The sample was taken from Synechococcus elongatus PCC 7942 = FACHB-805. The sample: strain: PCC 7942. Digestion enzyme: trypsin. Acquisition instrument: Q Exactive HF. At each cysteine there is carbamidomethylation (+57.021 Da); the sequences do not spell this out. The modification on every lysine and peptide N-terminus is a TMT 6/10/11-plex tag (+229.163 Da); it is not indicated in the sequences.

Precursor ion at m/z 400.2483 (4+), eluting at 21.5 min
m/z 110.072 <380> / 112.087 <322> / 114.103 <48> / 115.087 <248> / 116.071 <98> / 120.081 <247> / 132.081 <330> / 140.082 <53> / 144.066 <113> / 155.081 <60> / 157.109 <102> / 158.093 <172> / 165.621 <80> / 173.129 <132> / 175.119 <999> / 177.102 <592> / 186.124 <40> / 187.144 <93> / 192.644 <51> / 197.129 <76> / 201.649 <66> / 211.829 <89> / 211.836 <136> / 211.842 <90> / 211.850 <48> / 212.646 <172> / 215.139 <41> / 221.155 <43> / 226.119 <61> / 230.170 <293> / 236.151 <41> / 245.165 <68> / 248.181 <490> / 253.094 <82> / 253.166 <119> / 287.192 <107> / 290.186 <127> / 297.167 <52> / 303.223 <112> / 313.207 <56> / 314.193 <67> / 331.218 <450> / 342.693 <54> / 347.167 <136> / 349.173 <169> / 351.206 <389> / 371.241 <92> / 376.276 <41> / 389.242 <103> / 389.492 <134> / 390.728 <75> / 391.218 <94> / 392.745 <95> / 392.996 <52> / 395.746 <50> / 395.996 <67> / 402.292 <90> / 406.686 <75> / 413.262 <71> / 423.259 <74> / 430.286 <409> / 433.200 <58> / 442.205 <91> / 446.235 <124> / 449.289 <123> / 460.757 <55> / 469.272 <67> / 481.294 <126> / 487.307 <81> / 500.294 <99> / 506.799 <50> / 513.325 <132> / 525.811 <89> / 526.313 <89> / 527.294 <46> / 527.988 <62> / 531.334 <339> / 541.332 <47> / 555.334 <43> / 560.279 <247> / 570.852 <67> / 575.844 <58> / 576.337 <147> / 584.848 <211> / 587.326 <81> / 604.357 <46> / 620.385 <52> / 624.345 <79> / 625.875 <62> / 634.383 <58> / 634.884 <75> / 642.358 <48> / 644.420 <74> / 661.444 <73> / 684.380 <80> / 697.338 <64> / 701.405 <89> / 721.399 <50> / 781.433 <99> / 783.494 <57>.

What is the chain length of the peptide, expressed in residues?
Number of residues: 12.

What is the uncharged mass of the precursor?
Using (m/z − 1.00728) × 4, the mass is 1596.964 Da.

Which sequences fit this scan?
  TVTLRPPSSVRR: 0.99

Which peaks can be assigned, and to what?
112.087  Imm-R-NH3
157.109  y1-H2O
158.093  y1-NH3
175.119  y1
230.170  whole tag
303.223  a1
313.207  y2-H2O
314.193  y2-NH3
331.218  b1
342.693  y6-NH3++
351.206  y6++
371.241  int(TLR)
390.728  y7-H2O++
391.218  y7-NH3++
395.746  prec-H2O++++
395.996  prec-H2O++++ isotope
402.292  a2
413.262  y3-NH3
423.259  y11+++
430.286  b2
449.289  b6++
469.272  y8-NH3++
500.294  y4-NH3
513.325  b3-H2O
525.811  y9-NH3++
526.313  y9-NH3++ isotope
527.294  int(PSSVR)
531.334  b3
541.332  b8++
575.844  b9-H2O++
576.337  b9-NH3++
584.848  b9++
587.326  y5-NH3
604.357  y5
624.345  int(PPSSVR)
625.875  b10-NH3++
634.383  b10++
634.884  b10++ isotope
644.420  b4
684.380  y6-NH3
701.405  y6
781.433  y7-NH3
783.494  b5-NH3

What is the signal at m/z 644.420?
That's b4 at m/z 644.420, in other words the first 4 residues (TVTL), charge 1+.

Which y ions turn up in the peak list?
y1, y5, y6 and y11.

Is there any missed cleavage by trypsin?
Uncut after R11; total 1.